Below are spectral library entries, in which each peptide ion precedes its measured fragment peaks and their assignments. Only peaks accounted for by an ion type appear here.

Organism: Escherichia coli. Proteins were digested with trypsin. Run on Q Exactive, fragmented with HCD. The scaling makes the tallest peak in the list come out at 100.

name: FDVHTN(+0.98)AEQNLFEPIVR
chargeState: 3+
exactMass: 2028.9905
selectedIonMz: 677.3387
mass: [158.093, 159.076, 175.119, 183.149, 187.072, 200.139, 211.144, 228.134, 237.135, 239.114, 242.666, 257.161, 263.102, 274.187, 467.297, 471.237, 484.324, 499.230, 595.360, 600.276, 613.366, 760.435, 768.326, 786.343, 873.520, 915.382, 987.564, 1157.480]
intensity: [10, 22, 47, 17, 12, 15, 16, 15, 15, 9, 10, 10, 10, 11, 15, 8, 100, 12, 9, 14, 38, 90, 9, 13, 15, 14, 12, 14]
ion: ["y1-17", "internal-N(+0.98)A-28", "y1", "internal-PI-28", "internal-N(+0.98)A", "internal-NL-28", "internal-PI", "internal-NL", "internal-VH", "internal-HT", "y4(2+)", "y2-17", "b2", "y2", "y4-17", "a4", "y4", "b4", "y5-18", "b5", "y5", "y6", "b7-18", "b7", "y7", "b8", "y8", "b10"]
Conf.: probable, 95%